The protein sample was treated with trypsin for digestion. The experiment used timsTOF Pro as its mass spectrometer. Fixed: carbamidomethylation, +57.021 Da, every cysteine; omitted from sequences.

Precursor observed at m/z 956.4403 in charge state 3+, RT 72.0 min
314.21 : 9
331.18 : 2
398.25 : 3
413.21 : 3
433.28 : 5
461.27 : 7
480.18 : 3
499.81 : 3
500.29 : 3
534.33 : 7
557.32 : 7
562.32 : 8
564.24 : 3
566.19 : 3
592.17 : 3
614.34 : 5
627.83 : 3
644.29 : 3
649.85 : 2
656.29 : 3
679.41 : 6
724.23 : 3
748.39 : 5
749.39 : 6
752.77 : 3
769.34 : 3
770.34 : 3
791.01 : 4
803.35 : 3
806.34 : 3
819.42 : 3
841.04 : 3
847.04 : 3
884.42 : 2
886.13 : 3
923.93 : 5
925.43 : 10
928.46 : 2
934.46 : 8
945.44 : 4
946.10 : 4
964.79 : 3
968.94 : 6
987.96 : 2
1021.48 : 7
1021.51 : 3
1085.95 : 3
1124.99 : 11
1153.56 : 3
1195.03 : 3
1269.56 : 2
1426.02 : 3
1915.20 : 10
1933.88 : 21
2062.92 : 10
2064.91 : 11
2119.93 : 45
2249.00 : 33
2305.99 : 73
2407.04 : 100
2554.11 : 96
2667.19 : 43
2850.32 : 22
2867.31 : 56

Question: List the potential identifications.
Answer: SLLFTGEGESPCCMADNYRPPQPLK
Estimated probability: 99%
Alternative assignments: none close

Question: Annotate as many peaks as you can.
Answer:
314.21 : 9 b3
331.18 : 2 ?
398.25 : 3 ?
413.21 : 3 ?
433.28 : 5 a4
461.27 : 7 b4
480.18 : 3 ?
499.81 : 3 ?
500.29 : 3 ?
534.33 : 7 a5
557.32 : 7 ?
562.32 : 8 b5
564.24 : 3 ?
566.19 : 3 ?
592.17 : 3 ?
614.34 : 5 y10(2+)
627.83 : 3 ?
644.29 : 3 ?
649.85 : 2 y11(2+)
656.29 : 3 ?
679.41 : 6 y6
724.23 : 3 ?
748.39 : 5 b7
749.39 : 6 ?
752.77 : 3 ?
769.34 : 3 ?
770.34 : 3 ?
791.01 : 4 ?
803.35 : 3 ?
806.34 : 3 ?
819.42 : 3 ?
841.04 : 3 ?
847.04 : 3 ?
884.42 : 2 ?
886.13 : 3 ?
923.93 : 5 y15(2+)
925.43 : 10 ?
928.46 : 2 ?
934.46 : 8 b9
945.44 : 4 ?
946.10 : 4 ?
964.79 : 3 ?
968.94 : 6 ?
987.96 : 2 ?
1021.48 : 7 b10
1021.51 : 3 ?
1085.95 : 3 b19-18(2+)
1124.99 : 11 y19(2+)
1153.56 : 3 ?
1195.03 : 3 y21-18(2+)
1269.56 : 2 ?
1426.02 : 3 ?
1915.20 : 10 ?
1933.88 : 21 y16
2062.92 : 10 y17
2064.91 : 11 ?
2119.93 : 45 y18
2249.00 : 33 y19
2305.99 : 73 y20
2407.04 : 100 y21
2554.11 : 96 y22
2667.19 : 43 y23
2850.32 : 22 ?
2867.31 : 56 p